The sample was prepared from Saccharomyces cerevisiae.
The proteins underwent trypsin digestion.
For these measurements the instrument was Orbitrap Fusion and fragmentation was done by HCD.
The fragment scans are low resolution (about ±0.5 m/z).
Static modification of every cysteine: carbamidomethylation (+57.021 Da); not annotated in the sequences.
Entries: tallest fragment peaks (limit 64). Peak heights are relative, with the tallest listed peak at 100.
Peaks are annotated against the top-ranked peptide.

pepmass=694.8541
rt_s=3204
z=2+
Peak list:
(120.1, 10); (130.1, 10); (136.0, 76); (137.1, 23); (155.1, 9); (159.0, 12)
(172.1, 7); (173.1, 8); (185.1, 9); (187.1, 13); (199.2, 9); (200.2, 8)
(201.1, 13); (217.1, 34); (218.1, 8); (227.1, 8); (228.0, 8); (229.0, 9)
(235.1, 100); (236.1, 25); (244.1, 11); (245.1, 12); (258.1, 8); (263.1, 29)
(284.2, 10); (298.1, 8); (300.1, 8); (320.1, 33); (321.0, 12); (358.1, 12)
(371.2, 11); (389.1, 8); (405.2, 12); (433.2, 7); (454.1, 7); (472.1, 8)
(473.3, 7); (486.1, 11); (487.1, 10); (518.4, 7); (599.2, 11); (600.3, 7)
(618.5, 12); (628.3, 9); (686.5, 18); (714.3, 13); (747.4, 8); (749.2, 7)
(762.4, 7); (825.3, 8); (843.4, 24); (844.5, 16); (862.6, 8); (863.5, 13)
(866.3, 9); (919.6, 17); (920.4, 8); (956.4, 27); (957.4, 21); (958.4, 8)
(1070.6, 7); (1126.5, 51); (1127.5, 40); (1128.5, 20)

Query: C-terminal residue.
Lysine, i.e. K.

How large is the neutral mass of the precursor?
It comes to 1387.694 Da, via (m/z − 1.00728) × 2.

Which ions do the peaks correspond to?
  155.1 y1
  235.1 a2
  245.1 b2-H2O
  263.1 b2
  284.2 y2
  320.1 b3
  371.2 y3
  405.2 a4
  433.2 b4
  486.1 y4
  518.4 a5
  599.2 y5
  714.3 y6
  762.4 a7
  825.3 y7-H2O
  843.4 y7
  844.5 y7 iso1
  956.4 y8
  957.4 y8 iso1
  1126.5 y10
  1127.5 y10 iso1

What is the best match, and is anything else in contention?
YVGLLEDIDSEK[+8.0142]
Estimated confidence: 0.99
Alternatives: none